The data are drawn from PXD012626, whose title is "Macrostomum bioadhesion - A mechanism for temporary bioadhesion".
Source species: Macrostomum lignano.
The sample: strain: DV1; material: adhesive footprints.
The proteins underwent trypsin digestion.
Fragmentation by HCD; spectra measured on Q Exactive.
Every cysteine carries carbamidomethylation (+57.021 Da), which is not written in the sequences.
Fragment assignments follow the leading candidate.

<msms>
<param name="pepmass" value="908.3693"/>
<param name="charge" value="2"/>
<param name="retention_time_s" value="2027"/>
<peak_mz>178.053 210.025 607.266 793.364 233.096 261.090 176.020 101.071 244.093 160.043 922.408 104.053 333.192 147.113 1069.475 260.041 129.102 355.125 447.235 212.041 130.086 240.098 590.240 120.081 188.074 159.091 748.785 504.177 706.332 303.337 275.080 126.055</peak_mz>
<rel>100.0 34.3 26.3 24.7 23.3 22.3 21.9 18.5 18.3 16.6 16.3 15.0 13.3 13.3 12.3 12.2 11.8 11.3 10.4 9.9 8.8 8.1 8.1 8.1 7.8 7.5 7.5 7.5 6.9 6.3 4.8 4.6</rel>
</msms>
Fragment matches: 147.11 y1 +K | 333.19 y2 +W | 447.24 y3 +N | 607.27 y4 +C | 706.33 y5 +V | 793.36 y6 +S | 922.41 y7 +E | 1069.48 y8 +F | 261.09 b2 +ME | 504.18 b4 +QD | 129.10 y1-H2O | 130.09 y1-NH3 | 590.24 y4-NH3 | 233.10 a2 | 244.09 QD internal | 275.08 CN internal | 101.07 imm(Q) | 104.05 imm(M) | 120.08 imm(F) | 159.09 imm(W)
Best match: MEQDENFESVCNWK
Conf.: 99%
Formula: C76H110N20O28S2
Theoretical neutral mass: 1814.7240 Da
Backbone bonds with an ion: 10 of 13
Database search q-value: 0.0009
Stretches of unproven order: M1-E2, Q3-D4, E5-N6